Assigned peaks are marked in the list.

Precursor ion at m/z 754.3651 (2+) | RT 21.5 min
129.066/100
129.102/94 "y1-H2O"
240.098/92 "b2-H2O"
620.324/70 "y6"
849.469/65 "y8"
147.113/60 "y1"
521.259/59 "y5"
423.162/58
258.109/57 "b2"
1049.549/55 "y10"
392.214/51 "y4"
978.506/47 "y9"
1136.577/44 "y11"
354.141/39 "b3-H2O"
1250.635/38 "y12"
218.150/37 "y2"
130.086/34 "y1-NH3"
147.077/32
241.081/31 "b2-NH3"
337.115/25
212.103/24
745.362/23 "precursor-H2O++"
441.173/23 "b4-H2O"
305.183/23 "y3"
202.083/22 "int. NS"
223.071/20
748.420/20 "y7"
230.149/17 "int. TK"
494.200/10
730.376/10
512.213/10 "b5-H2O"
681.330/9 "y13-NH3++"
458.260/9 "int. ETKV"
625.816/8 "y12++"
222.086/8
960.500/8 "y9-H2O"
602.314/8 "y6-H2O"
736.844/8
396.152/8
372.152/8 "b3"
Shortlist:
* EQNSAETKVESSAK - firm
Calculated mass: 1506.7162 Da
Mass error: -0.4 ppm
Bond coverage: 12 of 13
From protein: Lipoprotein, putative (TDE_0421, Q73QM2)
Location: 27-40
Taxon: Treponema denticola

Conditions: Taxonomy: Treponema denticola ATCC 35405. Sample details: strain: ATCC 35405. The protease here was trypsin. These spectra were measured on Q Exactive.